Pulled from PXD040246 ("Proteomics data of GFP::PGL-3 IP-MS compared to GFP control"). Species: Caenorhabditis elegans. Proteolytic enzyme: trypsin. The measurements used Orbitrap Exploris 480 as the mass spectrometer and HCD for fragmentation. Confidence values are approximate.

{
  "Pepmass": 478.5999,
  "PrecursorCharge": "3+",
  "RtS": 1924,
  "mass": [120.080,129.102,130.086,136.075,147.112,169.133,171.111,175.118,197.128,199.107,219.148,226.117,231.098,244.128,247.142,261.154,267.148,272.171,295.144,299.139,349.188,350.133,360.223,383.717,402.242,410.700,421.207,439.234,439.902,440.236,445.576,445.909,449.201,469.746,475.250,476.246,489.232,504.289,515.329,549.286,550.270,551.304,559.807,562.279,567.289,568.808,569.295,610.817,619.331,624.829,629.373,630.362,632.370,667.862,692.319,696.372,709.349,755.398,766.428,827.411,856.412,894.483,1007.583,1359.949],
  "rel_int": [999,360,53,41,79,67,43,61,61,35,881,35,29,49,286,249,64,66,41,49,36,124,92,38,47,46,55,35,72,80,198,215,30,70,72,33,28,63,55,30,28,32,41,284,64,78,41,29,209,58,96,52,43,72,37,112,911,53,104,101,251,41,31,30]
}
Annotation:
175.118	y1
402.242	y3
515.329	y4
629.373	y5
766.428	y6
383.717	y6²⁺
894.483	y7
1007.583	y8
504.289	y8²⁺
568.808	y9²⁺
619.331	y10²⁺
667.862	y11²⁺
445.576	y11³⁺
197.128	b2
439.234	y7-NH3²⁺
559.807	y9-H2O²⁺
610.817	y10-NH3²⁺
169.133	a2
445.909	y11³⁺+i
Candidates, best first:
1. VPTELQHNLLNR, probability 90%
Formula: C62H104N20O19
Precursor error: -0.6 ppm
Intensity explained: 20%
Backbone bonds with an ion: 10 of 11
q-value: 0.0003
Source protein: NR LBD domain-containing protein (CELE_Y39E4B.10, A0A679L8N0)
Protein positions: 48-59
Species: Caenorhabditis elegans
Order not shown by the fragments: L10-N11